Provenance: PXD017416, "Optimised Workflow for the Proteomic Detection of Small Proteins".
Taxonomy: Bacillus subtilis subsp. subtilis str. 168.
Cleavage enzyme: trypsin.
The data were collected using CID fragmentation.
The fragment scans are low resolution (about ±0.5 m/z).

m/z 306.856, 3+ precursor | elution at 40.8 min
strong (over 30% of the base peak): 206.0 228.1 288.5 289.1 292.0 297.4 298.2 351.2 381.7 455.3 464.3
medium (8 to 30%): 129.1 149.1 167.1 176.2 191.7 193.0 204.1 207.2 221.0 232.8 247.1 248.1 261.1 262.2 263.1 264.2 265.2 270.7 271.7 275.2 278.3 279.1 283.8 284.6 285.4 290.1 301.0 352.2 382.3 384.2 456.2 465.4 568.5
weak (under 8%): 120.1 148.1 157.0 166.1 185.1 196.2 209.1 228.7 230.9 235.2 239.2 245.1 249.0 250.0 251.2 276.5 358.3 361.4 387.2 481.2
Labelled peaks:
ion	m/z
y2 +GK	204.1
y3 +F	351.2
y4 +I	464.3
y4 2+	232.8
y7 2+ +RAA	381.7
b1 +(cam)-V	157.0
b3 +RA	384.2
b4 +A	455.3
b4 2+	228.1
b5 2+ +I	284.6
b6 2+ +F	358.3
a1 or y1-H2O	129.1
p-H2O 3+	301.0
immonium F	120.1
y3 isotope	352.2
b4 isotope	456.2
y4 isotope	465.4
Candidate: (cam)-VRAAIFGK (confidence 80%)